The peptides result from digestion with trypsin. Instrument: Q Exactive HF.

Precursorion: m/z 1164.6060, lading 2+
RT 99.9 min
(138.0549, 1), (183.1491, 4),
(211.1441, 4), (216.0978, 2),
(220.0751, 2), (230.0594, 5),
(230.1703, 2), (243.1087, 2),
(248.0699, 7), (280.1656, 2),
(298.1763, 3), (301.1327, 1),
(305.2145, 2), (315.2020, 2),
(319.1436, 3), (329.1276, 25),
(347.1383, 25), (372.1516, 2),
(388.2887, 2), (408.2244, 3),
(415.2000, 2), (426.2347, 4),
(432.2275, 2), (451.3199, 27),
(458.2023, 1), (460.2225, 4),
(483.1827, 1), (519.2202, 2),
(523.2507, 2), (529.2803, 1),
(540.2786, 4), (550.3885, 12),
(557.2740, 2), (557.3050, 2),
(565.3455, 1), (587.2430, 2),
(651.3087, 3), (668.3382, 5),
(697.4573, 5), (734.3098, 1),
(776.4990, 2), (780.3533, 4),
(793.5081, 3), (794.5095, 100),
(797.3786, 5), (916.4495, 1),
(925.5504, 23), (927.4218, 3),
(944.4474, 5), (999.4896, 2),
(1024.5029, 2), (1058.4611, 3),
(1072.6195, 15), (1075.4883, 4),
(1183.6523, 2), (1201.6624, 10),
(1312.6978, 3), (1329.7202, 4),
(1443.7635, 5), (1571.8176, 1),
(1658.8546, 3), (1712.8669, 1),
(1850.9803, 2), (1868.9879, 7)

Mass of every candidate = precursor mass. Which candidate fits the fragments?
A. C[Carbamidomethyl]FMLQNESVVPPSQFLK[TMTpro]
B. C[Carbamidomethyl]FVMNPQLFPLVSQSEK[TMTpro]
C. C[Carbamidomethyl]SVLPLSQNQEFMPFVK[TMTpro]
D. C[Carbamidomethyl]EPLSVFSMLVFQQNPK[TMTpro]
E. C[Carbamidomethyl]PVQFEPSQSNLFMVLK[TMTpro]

The answer is C, C[Carbamidomethyl]SVLPLSQNQEFMPFVK[TMTpro]. Matching b and y ions: 1 for A, 1 for B, 17 for C, 2 for D and 2 for E.

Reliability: high
Matched peaks: int. LP-CO 183.1491 | int. LP 211.1441 | int. SQ 216.0978 | a2 220.0751 | b2-H2O 230.0594 | int. QN 243.1087 | b2 248.0699 | int. PLS-H2O 280.1656 | int. PLS 298.1763 | intact tag 305.2145 | a3 319.1436 | b3-H2O 329.1276 | b3 347.1383 | int. NQE 372.1516 | int. PLSQ 426.2347 | a4 432.2275 | y1 451.3199 | int. SQNQ 458.2023 | b4 460.2225 | int. NQEF 519.2202 | a5 529.2803 | int. PLSQN 540.2786 | y2 550.3885 | b5 557.2740 | int. PLSQNQ 668.3382 | y3 697.4573 | y4-H2O 776.4990 | y4 794.5095 | y5 925.5504 | b9 999.4896 | y6 1072.6195 | y7-H2O 1183.6523 | y7 1201.6624 | y8-NH3 1312.6978 | y8 1329.7202 | y9 1443.7635 | y10 1571.8176 | y11 1658.8546 | y13-H2O 1850.9803 | y13 1868.9879